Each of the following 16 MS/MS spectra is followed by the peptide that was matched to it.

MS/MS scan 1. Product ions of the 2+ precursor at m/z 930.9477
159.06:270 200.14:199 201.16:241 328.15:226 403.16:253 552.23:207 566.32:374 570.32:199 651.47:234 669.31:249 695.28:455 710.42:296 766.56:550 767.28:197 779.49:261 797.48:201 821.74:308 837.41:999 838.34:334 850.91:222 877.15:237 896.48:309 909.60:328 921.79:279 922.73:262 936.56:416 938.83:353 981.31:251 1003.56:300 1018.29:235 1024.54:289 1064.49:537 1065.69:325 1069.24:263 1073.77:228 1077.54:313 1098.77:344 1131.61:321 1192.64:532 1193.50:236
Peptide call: ELAQQVQQVAAEYC[+125.0477]R (prob. 0.90)
Taxon: Homo sapiens
What each peak is:
  403.16 y2
  566.32 y3
  695.28 y4
  766.56 y5
  837.41 y6
  936.56 y7
  1064.49 y8
  1192.64 y9
  710.42 y11²⁺
  570.32 b5
  669.31 b6
  797.48 b7
  1024.54 b9
  552.23 b5-H2O
  651.47 b6-H2O
  779.49 b7-H2O
  1077.54 b10-H2O
  921.79 precursor-H2O²⁺
  838.34 y6 13C
  1193.50 y9 13C

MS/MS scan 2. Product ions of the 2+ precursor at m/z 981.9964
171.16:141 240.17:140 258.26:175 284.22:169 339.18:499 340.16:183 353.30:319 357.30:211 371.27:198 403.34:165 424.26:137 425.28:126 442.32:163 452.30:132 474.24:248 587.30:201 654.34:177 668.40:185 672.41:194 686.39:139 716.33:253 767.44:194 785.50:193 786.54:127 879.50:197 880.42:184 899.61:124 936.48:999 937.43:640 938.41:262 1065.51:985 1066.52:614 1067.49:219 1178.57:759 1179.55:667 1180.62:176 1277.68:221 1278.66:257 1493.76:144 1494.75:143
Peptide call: IGLSVSEVIEGYEIAC[+125.0477]R (prob. 0.90)
Taxon: Homo sapiens
What each peak is:
  403.34 y2
  474.24 y3
  587.30 y4
  716.33 y5
  879.50 y6
  936.48 y7
  1065.51 y8
  1178.57 y9
  1277.68 y10
  1493.76 y12
  171.16 b2
  284.22 b3
  371.27 b4
  686.39 b7
  785.50 b8
  353.30 b4-H2O
  452.30 b5-H2O
  668.40 b7-H2O
  767.44 b8-H2O
  442.32 a5
  786.54 b8 13C
  937.43 y7 13C
  1066.52 y8 13C
  1179.55 y9 13C
  1494.75 y12 13C

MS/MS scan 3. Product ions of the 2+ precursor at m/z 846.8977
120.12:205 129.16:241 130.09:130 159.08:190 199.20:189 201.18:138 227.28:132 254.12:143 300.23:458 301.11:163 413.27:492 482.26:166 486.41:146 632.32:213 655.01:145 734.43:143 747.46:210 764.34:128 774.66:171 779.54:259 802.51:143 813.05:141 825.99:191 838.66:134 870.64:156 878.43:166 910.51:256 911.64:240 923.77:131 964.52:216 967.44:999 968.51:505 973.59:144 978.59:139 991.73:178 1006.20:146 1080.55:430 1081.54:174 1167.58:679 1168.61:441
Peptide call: AC[+125.0477]LISLGYDVENDR (prob. 0.90)
Taxon: Homo sapiens
What each peak is:
  632.32 y5
  747.46 y6
  910.51 y7
  967.44 y8
  1080.55 y9
  1167.58 y10
  300.23 b2
  413.27 b3
  802.51 y13-H2O²⁺
  968.51 y8 13C
  1081.54 y9 13C
  1168.61 y10 13C

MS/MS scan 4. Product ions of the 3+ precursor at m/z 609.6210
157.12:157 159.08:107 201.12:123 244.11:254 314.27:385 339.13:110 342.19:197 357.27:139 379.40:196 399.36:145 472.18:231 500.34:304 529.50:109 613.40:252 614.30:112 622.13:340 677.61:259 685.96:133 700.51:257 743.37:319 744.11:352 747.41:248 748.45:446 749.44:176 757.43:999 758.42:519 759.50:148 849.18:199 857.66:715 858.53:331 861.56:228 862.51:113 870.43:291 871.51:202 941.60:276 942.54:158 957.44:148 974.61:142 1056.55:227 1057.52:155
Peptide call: IC[+125.0477]DQWDALGSLTHSR (prob. 0.90)
Taxon: Homo sapiens
What each peak is:
  399.36 y3
  500.34 y4
  613.40 y5
  700.51 y6
  757.43 y7
  379.40 y7²⁺
  870.43 y8
  941.60 y9
  1056.55 y10
  622.13 y11²⁺
  685.96 y12²⁺
  743.37 y13²⁺
  857.66 y14²⁺
  342.19 b2
  957.44 b7
  157.12 y1-H2O
  244.11 y2-H2O
  314.27 a2
  159.08 imm W
  614.30 y5 13C
  758.42 y7 13C
  871.51 y8 13C
  942.54 y9 13C
  1057.52 y10 13C

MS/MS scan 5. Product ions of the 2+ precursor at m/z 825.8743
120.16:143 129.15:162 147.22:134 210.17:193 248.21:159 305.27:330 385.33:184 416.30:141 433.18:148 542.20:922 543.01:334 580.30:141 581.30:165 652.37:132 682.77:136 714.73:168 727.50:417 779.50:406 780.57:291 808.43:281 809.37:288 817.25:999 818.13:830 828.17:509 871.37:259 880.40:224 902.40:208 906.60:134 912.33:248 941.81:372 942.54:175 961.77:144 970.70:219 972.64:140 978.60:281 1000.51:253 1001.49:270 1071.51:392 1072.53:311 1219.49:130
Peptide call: RLDEC[+125.0477]EEAFQGTK (prob. 0.90)
Taxon: Homo sapiens
What each peak is:
  147.22 y1
  248.21 y2
  305.27 y3
  433.18 y4
  580.30 y5
  385.33 b3
  871.37 b6
  1000.51 b7
  1071.51 b8
  416.30 y4-NH3
  129.15 a1 or y1-H2O
  817.25 precursor-H2O²⁺
  120.16 imm F
  1072.53 b8 13C

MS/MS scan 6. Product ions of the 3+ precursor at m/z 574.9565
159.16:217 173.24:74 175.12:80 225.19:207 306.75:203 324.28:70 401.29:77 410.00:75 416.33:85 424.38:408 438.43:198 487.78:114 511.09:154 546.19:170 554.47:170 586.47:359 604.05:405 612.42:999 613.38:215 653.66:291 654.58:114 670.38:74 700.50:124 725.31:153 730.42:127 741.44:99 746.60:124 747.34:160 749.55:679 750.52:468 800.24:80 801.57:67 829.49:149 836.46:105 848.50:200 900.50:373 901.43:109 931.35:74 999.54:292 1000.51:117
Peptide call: SHVC[+125.0477]WHVYGLLQR (prob. 0.90)
What each peak is:
  175.12 y1
  416.33 y3
  586.47 y5
  749.55 y6
  848.50 y7
  700.50 y10²⁺
  546.19 y12³⁺
  225.19 b2
  324.28 b3
  438.43 b6²⁺
  487.78 b7²⁺
  159.16 imm W

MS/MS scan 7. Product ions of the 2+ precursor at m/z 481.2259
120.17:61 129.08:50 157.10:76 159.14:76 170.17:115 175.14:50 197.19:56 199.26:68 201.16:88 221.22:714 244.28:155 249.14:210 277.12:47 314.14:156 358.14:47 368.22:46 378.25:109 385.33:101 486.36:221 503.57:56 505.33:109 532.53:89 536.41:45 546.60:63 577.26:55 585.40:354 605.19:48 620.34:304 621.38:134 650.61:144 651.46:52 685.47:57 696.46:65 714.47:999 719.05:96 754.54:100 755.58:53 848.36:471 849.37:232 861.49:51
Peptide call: LC[+125.0477]DFNPK (prob. 0.90)
What each peak is:
  244.28 y2
  358.14 y3
  505.33 y4
  620.34 y5
  848.36 y6
  129.08 y1-H2O
  314.14 a2
  120.17 imm F
  621.38 y5 13C
  849.37 y6 13C

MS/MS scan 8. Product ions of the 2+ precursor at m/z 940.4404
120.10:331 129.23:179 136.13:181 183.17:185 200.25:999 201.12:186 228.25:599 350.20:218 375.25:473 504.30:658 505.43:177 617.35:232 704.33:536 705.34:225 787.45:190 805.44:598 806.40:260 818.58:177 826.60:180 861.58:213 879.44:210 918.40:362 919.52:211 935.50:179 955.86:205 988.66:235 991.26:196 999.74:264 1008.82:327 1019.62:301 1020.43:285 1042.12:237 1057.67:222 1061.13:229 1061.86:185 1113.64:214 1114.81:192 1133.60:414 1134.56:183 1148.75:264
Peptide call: NLFEDQNTLTSIC[+125.0477]EK (prob. 0.90)
Taxon: Homo sapiens
What each peak is:
  617.35 y4
  704.33 y5
  805.44 y6
  918.40 y7
  1019.62 y8
  1133.60 y9
  228.25 b2
  375.25 b3
  129.23 y1-H2O
  787.45 y6-H2O
  200.25 a2
  504.30 y3 or b4
  120.10 imm F
  705.34 y5 13C
  806.40 y6 13C
  919.52 y7 13C
  1134.56 y9 13C

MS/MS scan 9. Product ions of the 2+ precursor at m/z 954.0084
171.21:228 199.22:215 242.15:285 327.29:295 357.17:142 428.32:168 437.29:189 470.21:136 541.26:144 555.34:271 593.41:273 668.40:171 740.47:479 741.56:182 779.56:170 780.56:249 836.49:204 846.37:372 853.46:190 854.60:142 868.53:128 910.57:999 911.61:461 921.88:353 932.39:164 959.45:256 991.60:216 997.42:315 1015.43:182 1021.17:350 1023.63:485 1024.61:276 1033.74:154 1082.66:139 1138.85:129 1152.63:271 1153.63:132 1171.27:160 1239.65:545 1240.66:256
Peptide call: VVQC[+125.0477]ISELGIFGVYVR (prob. 0.90)
Taxon: Homo sapiens
What each peak is:
  437.29 y3
  593.41 y5
  740.47 y6
  853.46 y7
  910.57 y8
  1023.63 y9
  1152.63 y10
  1239.65 y11
  199.22 b2
  327.29 b3
  555.34 b4
  668.40 b5
  997.42 b8
  836.49 y7-NH3
  171.21 a2
  741.56 y6 13C
  911.61 y8 13C
  1024.61 y9 13C
  1153.63 y10 13C
  1240.66 y11 13C

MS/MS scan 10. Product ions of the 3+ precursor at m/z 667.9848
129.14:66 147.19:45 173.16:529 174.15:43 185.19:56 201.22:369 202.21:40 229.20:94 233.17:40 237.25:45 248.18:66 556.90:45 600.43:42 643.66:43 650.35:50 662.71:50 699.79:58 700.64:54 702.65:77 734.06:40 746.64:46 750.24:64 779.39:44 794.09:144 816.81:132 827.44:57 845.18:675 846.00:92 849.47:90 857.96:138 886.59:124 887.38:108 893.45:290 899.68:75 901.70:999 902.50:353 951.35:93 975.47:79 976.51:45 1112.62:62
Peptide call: TVIGC[+125.0477]SGFHGDC[+125.0477]LTLTK (prob. 0.90)
Taxon: Homo sapiens
What each peak is:
  147.19 y1
  248.18 y2
  975.47 y8
  1112.62 y9
  556.90 y9²⁺
  702.65 y12²⁺
  816.81 y13²⁺
  845.18 y14²⁺
  901.70 y15²⁺
  951.35 y16²⁺
  201.22 b2
  600.43 b11²⁺
  129.14 y1-H2O
  173.16 a2
  976.51 y8 13C

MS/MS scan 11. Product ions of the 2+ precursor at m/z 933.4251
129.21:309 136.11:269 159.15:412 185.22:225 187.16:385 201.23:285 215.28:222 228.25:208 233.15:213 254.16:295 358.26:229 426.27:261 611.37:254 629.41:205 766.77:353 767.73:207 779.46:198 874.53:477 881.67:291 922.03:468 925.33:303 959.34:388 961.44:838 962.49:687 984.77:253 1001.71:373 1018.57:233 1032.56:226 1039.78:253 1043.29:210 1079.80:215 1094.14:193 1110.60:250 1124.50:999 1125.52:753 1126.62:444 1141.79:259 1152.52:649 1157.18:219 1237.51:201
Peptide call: ASLNGADIYSGC[+125.0477]C[+125.0477]TLK (prob. 0.90)
Taxon: Homo sapiens
What each peak is:
  874.53 y6
  961.44 y7
  1124.50 y8
  1237.51 y9
  159.15 b2
  629.41 b7
  129.21 y1-H2O
  254.16 b3-H2O
  426.27 b5-NH3
  611.37 b7-H2O
  1032.56 b11-NH3
  358.26 a4
  925.33 precursor-NH3²⁺
  136.11 imm Y
  1125.52 y8 13C

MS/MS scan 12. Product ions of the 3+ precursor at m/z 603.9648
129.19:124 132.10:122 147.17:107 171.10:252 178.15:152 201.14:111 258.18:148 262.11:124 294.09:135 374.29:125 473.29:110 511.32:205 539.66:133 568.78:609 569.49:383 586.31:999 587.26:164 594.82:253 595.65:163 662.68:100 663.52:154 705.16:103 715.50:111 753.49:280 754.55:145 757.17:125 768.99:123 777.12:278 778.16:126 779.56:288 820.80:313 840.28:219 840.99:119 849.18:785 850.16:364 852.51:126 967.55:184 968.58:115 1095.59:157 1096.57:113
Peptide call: IGSC[+125.0477]TQQDVELHVQK (prob. 0.90)
Taxon: Homo sapiens
What each peak is:
  147.17 y1
  374.29 y3
  511.32 y4
  753.49 y6
  852.51 y7
  967.55 y8
  1095.59 y9
  662.68 y11²⁺
  777.12 y12²⁺
  820.80 y13²⁺
  849.18 y14²⁺
  171.10 b2
  258.18 b3
  754.55 y6 13C
  968.58 y8 13C
  1096.57 y9 13C

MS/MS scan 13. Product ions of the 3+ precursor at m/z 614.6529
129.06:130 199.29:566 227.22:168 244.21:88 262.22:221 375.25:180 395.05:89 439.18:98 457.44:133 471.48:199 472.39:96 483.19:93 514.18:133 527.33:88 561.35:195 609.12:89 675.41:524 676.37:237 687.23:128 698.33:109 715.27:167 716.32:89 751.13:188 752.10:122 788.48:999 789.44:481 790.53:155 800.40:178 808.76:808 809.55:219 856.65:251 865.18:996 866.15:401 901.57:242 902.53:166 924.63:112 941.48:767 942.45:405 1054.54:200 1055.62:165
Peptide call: ILDKC[+125.0477]NEIINWLDK (prob. 0.90)
Taxon: Homo sapiens
What each peak is:
  262.22 y2
  375.25 y3
  561.35 y4
  675.41 y5
  788.48 y6
  395.05 y6²⁺
  901.57 y7
  687.23 y10²⁺
  751.13 y11²⁺
  808.76 y12²⁺
  865.18 y13²⁺
  227.22 b2
  698.33 b5
  941.48 b7
  471.48 b7²⁺
  1054.54 b8
  129.06 y1-H2O
  244.21 y2-H2O
  199.29 a2
  676.37 y5 13C
  789.44 y6 13C
  902.53 y7 13C
  942.45 b7 13C
  1055.62 b8 13C

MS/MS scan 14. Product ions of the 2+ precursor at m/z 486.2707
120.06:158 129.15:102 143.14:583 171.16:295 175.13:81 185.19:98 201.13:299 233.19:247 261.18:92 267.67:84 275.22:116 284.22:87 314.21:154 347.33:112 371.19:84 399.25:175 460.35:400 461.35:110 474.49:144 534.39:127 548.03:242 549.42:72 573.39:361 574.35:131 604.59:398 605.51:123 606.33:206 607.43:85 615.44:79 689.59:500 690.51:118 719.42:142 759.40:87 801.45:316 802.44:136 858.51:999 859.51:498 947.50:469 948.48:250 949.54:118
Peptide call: IGC[+125.0477]IITAR (prob. 0.90)
Taxon: Homo sapiens
What each peak is:
  175.13 y1
  347.33 y3
  460.35 y4
  573.39 y5
  801.45 y6
  858.51 y7
  171.16 b2
  399.25 b3
  143.14 a2
  371.19 a3
  461.35 y4 13C
  574.35 y5 13C
  802.44 y6 13C
  859.51 y7 13C

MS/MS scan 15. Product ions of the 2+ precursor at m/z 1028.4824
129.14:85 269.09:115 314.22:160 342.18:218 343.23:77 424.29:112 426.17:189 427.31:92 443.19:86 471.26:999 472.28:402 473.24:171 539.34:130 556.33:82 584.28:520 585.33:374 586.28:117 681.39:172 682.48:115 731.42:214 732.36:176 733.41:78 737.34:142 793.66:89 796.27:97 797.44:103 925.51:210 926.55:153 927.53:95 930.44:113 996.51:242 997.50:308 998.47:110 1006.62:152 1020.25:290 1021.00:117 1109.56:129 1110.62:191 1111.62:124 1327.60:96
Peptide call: C[+125.0477]LELFSELAEDKENYK (prob. 0.90)
Taxon: Homo sapiens
What each peak is:
  424.29 y3
  681.39 y5
  925.51 y7
  996.51 y8
  1109.56 y9
  793.66 y13²⁺
  342.18 b2
  471.26 b3
  584.28 b4
  731.42 b5
  129.14 y1-H2O
  930.44 b7-NH3
  314.22 a2
  443.19 a3
  556.33 a4
  472.28 b3 13C
  926.55 y7 13C

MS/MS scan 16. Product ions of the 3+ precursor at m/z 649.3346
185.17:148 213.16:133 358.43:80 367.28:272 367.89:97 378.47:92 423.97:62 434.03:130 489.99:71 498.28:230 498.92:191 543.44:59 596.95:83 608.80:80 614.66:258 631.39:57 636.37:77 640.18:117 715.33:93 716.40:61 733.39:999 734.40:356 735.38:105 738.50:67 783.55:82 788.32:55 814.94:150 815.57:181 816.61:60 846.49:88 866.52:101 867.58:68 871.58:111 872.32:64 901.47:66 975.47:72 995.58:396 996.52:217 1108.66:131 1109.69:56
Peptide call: HSAEKEALLEETNSFLK (prob. 0.90)
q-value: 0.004; Taxon: Homo sapiens; Order taken from the database: H1-E4, K5-L8, L9-E10, E11-K17
What each peak is:
  213.16 b4²⁺
  866.52 b8
  434.03 b8²⁺
  1108.66 b10
  867.58 b8 13C
  1109.69 b10 13C

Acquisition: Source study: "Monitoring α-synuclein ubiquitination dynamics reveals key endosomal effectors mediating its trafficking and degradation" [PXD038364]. The sample under study is from Homo sapiens. Cleavage enzyme: trypsin. Fragment masses are of low resolution, good to about 0.5 m/z.